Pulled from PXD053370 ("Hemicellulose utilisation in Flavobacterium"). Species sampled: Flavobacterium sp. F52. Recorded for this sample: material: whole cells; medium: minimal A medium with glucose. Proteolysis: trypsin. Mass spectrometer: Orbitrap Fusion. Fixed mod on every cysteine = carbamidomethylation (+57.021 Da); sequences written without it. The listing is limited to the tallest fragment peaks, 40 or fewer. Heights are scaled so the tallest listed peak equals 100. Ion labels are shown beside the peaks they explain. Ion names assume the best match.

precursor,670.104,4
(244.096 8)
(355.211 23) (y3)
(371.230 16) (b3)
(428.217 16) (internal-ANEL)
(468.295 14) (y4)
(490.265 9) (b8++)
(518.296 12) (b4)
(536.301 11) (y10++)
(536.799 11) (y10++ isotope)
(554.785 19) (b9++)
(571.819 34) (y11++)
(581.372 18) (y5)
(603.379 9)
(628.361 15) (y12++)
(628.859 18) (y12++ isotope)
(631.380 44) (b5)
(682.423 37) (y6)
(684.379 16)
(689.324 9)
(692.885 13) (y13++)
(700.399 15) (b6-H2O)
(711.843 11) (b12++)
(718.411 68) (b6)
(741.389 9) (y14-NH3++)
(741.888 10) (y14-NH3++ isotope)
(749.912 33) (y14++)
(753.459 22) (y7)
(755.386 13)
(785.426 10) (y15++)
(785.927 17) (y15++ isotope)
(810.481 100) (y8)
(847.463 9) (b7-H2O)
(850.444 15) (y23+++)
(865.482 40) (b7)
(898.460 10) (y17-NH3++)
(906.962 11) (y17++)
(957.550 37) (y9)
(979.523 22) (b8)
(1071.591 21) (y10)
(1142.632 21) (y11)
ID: KIEFLSFNEANELANFGATILHAK 99%
Calculated monoisotopic mass: 2676.3912 Da
Backbone bonds with an ion: 20 of 23
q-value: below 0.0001
Neutral mass: 2676.387 Da
Residues the ladder does not order: I2-E3, H22-K24